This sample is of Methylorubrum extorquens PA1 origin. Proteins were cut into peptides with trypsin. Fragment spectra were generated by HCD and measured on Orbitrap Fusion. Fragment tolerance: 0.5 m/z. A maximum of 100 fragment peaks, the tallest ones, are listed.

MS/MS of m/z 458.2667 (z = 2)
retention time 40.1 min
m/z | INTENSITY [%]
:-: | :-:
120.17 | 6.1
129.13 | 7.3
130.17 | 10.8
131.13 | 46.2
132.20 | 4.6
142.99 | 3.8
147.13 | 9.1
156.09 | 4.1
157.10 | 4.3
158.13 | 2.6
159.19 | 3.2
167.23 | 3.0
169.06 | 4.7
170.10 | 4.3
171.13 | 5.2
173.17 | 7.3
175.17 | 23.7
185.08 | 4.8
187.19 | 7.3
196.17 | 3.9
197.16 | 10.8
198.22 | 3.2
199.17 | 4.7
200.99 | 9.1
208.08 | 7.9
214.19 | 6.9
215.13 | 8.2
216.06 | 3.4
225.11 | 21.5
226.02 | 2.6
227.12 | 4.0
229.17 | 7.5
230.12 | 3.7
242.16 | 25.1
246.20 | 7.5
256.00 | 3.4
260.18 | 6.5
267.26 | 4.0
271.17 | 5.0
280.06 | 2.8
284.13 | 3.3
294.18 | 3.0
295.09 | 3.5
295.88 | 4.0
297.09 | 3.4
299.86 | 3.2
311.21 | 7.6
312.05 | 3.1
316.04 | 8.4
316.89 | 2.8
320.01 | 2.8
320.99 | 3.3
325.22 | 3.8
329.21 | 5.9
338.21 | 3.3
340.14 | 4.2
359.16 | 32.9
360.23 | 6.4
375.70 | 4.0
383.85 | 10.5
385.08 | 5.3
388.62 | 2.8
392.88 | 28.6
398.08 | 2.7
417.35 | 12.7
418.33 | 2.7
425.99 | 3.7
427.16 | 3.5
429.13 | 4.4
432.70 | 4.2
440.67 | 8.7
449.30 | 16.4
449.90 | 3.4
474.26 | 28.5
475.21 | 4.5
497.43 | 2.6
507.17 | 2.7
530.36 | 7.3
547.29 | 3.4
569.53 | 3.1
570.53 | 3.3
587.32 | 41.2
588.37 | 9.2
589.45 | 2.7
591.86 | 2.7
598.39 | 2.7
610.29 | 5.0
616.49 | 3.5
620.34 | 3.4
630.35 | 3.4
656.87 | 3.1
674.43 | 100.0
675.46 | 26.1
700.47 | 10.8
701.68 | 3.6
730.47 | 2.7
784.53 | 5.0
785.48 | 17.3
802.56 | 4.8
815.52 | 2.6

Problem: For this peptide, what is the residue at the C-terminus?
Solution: R, arginine.

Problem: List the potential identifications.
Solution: LQSLDIAR - 99%

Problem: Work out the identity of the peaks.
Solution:
y1-H2O: 157.10
y1: 175.17
a2: 214.19
b2-NH3: 225.11
b2: 242.16
y2: 246.20
b3-H2O: 311.21
b3: 329.21
y3: 359.16
y3+i: 360.23
y7-H2O^2: 392.88
parent-H2O^2: 449.30
y4: 474.26
y4+i: 475.21
y5: 587.32
y5+i: 588.37
y6: 674.43
y6+i: 675.46
y7-NH3: 785.48

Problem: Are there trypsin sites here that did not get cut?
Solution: It has none.

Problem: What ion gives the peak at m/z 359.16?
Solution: The ion at m/z 359.16 is y3, corresponding to the last 3 residues (IAR), charge 1+.

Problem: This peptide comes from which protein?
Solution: Transglutaminase family protein (KEC54_14760, A0AAX3W8Z2), residues 28 to 35 (other genes whose proteins hold it: 1).